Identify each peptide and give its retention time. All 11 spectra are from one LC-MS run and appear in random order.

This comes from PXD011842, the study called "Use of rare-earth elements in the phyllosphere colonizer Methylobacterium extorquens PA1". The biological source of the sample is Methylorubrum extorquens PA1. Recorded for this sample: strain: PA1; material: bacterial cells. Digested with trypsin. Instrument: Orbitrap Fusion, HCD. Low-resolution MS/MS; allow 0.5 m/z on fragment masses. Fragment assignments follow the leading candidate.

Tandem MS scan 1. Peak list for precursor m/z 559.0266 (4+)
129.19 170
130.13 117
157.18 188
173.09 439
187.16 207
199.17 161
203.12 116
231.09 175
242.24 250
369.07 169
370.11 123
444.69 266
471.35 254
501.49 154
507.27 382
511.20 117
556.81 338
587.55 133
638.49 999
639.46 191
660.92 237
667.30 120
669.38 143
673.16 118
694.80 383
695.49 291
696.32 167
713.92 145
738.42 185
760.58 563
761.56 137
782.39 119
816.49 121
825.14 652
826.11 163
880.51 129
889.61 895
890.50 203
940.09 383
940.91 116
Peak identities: y9^2 (556.81); y10^2 +Y (638.49); y11^2 +I (694.80); y12^2 +M (760.58); y13^2 +E (825.14); y14^2 +E (889.61); y15^2 +T (940.09); b2 +AG (129.19); b3 +I (242.24); y1-H2O (157.18); y14-H2O^2 (880.51); y12^3 or y8^2 (507.27)
Peptide call: AGIITEEMIYVAHRENAC(+57.02)R
Confidence: almost certain
RT (min): 56.6

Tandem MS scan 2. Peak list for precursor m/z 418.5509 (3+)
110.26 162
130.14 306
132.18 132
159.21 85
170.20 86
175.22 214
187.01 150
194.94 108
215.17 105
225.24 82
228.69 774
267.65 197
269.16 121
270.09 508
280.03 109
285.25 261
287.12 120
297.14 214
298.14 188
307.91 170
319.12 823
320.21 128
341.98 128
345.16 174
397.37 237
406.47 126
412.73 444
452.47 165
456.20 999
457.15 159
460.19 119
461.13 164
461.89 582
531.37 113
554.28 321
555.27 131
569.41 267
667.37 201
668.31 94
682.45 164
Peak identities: y1 +R (175.22); y3 +GS (319.12); y4 +H (456.20); y5 +L (569.41); y5^2 (285.25); y6 +L (682.45); y6^2 (341.98); y7^2 +E (406.47); b2-H2O (297.14); b5-H2O (667.37); b4-H2O or y9-H2O^2 (554.28); prec-H2O^3 (412.73); immonium H (110.26); immonium W (159.21); y4 13C (457.15); b5-H2O 13C (668.31)
Peptide call: QWQELLHGSR
Confidence: almost certain
RT (min): 40.4

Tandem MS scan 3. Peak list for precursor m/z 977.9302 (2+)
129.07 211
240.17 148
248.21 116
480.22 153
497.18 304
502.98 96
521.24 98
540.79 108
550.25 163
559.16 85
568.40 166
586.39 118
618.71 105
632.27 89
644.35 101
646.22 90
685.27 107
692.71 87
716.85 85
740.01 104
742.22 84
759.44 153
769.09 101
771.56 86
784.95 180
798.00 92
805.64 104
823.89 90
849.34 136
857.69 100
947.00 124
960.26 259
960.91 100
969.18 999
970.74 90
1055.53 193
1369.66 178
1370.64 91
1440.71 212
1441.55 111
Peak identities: y2 +TK (248.21); y4 +TM (480.22); y9 (1055.53); y12 +GQE (1369.66); y12^2 (685.27); y13 +A (1440.71); y14^2 +K (784.95); b5 (586.39); b7 +GQ (771.56); b2-H2O (240.17); b4-H2O (497.18); b5-H2O (568.40); prec-H2O^2 (969.18); y12 13C (1370.64); y13 13C (1441.55)
Peptide call: EQEKAGQETAC(+57.02)QDTMTK
Confidence: almost certain
RT (min): 13.7

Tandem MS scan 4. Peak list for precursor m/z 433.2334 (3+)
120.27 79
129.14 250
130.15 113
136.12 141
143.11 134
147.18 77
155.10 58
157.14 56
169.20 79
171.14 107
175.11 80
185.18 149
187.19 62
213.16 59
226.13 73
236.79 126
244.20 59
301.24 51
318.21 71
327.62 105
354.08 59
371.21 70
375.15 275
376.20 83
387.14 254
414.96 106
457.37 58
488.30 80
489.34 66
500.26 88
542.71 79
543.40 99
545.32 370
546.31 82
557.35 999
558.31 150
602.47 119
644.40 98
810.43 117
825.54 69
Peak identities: y1 +K (147.18); y3 +GN (318.21); y4 +G (375.15); y5 +L (488.30); y6 +G (545.32); y7 +V (644.40); y8^2 +P (371.21); b3 +RDD (387.14); b4 +I (500.26); b5 +G (557.35); b6^2 +P (327.62); b8 +VG (810.43); y3-NH3 (301.24); a1 or y1-H2O (129.14); y4 13C (376.20); y6 13C (546.31); b5 13C (558.31)
Peptide call: RDDIGPVGLGGNK
Confidence: almost certain
RT (min): 33.1

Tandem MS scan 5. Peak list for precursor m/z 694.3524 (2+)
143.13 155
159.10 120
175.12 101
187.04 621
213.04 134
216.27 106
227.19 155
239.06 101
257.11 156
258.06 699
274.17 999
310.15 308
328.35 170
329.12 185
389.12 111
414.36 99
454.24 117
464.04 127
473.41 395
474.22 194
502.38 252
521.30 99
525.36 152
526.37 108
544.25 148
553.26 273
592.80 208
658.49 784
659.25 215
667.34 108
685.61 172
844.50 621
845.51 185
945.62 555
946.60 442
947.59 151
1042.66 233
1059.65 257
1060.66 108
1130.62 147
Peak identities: y1 +R (175.12); y2 +V (274.17); y3 +D (389.12); y4 +L (502.38); y6 +GV (658.49); y7 +W (844.50); y8 +T (945.62); y8^2 (473.41); y9 +N (1059.65); y10 +A (1130.62); b2 +DA (187.04); b3 +A (258.06); b4 +A (329.12); b6 +NT (544.25); y2-NH3 (257.11); prec-H2O^2 (685.61); y7 13C (845.51); y9 13C (1060.66)
Peptide call: DAAANTWGVLDVR
Confidence: almost certain
RT (min): 73.6

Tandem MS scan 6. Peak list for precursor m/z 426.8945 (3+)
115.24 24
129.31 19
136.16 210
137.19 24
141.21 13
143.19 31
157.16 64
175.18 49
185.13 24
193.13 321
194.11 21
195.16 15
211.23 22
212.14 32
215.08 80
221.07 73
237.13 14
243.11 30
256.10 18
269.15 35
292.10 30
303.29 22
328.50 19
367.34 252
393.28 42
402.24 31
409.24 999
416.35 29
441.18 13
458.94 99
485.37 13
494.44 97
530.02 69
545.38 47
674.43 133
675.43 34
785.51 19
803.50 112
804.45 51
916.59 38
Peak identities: y1 +R (175.18); y2 +K (303.29); y3 +L (416.35); y4 +E (545.38); y5 +E (674.43); y6 +E (803.50); y7 +L (916.59); y7^2 (458.94); y8^2 +A (494.44); y9^2 +A (530.02); b2 +GY (221.07); b3 +A (292.10); y1-H2O (157.16); y6-H2O^2 (393.28); a2 (193.13); immonium Y (136.16); y5 13C (675.43); y6 13C (804.45)
Peptide call: GYAALEEELKR
Confidence: almost certain
RT (min): 43.2

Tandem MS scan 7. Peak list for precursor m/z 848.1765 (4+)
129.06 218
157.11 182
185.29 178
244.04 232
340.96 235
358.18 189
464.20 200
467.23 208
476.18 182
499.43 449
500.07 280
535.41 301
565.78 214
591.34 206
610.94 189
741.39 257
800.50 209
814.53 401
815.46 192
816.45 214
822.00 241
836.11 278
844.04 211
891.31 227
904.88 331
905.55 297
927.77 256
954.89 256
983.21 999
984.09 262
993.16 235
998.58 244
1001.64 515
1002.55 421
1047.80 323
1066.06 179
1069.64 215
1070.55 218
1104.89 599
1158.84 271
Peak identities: y4 (476.18); y5 +D (591.34); y7 +PQ (816.45); y16^2 (904.88); y17^2 +V (954.89); y18^2 +G (983.21); y19^2 +E (1047.80); y23^3 (822.00); b6^2 (358.18); b7 +V (814.53); b8 +I (927.77); b8^2 (464.20); b9 +A (998.58); b9^2 (500.07); b10 +A (1069.64); b10^2 (535.41); b25^3 (891.31); y20^2 or b21^2 (1104.89); prec-H2O^4 (844.04); b7 13C (815.46)
Peptide call: EDDRQAVIAALNEGVIDVIVSDHNPQDVETK
Confidence: almost certain
RT (min): 95.0

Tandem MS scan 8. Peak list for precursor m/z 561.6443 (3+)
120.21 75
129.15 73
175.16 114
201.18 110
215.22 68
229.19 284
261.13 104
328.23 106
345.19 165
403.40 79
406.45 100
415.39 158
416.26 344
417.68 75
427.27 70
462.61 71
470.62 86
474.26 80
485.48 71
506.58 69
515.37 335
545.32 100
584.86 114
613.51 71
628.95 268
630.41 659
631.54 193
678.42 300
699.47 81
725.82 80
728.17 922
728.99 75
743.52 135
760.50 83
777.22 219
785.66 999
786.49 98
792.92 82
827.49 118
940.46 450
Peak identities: y1 +R (175.16); y3 +GI (345.19); y4 +A (416.26); y5 +V (515.37); y6 +D (630.41); y7 +I (743.52); y11^2 (628.95); y12^2 +V (678.42); y13^2 +V (728.17); y14^2 +D (785.66); b2 +ID (229.19); b3 +V (328.23); b4 +V (427.27); b8 (940.46); b8^2 (470.62); b10^2 +ID (584.86); y6-NH3 (613.51); a2 (201.18); y6 13C (631.54)
Peptide call: IDVVRNDQIDVAGIR
Confidence: almost certain
RT (min): 55.0

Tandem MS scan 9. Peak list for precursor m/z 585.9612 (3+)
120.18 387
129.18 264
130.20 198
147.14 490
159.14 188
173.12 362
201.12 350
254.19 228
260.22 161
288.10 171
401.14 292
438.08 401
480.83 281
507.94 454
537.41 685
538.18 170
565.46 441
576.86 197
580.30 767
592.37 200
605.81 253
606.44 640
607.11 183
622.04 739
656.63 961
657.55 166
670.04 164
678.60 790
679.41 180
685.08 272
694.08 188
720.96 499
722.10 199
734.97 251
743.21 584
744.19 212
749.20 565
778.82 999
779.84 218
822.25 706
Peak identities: y1 +K (147.14); y2 +I (260.22); y8^2 (480.83); y9^2 +L (537.41); y10^2 +H (605.81); y12^2 +ET (720.96); b12^2 (685.08); b13^2 +Q (749.20); y1-H2O (129.18); a3 (288.10); y11^3 or b11^3 (438.08); y11^2 or b11^2 (656.63); prec-H2O^3 (580.30); immonium F (120.18)
Peptide call: (-17.03)-QGFETHLRETEGQIK
Confidence: almost certain
RT (min): 44.3

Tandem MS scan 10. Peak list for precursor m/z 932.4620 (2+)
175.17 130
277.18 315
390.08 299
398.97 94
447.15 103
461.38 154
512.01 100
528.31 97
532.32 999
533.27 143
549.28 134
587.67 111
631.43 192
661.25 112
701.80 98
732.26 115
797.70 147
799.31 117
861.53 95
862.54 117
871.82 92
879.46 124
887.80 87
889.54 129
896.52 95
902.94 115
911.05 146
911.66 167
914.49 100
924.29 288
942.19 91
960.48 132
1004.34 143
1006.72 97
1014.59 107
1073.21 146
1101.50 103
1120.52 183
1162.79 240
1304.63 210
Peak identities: y1 +R (175.17); y4 +PPY (532.32); y5 +E (661.25); y6 +A (732.26); y7 +E (861.53); y8 +V (960.48); y10 +SD (1162.79); y12 +AA (1304.63); b2 +FE (277.18); b3 +L (390.08); b4 +A (461.38); b6 +VA (631.43); prec-NH3^2 (924.29); y4 13C (533.27)
Peptide call: FELAVAASDVEAEPPYR
Confidence: almost certain
RT (min): 73.5

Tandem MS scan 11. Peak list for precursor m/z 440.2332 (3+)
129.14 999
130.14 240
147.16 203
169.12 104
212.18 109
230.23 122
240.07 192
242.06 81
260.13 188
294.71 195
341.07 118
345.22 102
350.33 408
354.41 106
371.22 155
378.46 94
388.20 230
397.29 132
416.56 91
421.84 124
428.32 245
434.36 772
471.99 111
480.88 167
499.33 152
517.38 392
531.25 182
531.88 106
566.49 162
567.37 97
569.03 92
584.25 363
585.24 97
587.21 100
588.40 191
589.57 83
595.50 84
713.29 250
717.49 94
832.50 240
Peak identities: y1 +K (147.16); y2 +L (260.13); y3 +K (388.20); y4 +E (517.38); y5 +A (588.40); y5^2 (294.71); y6 +E (717.49); y7 +D (832.50); y8^2 +K (480.88); y9^2 +T (531.25); y11^2 +GA (595.50); y1-H2O (129.14); y4-H2O (499.33); y6-H2O^2 (350.33); y8-H2O^2 (471.99); b2-H2O (169.12); b6-H2O (584.25); a3 (230.23); b3-H2O or y6^3 (240.07); prec-H2O^3 (434.36); b6-H2O 13C (585.24); y5 13C (589.57)
Peptide call: EGATKDEAEKLK
Confidence: almost certain
RT (min): 9.0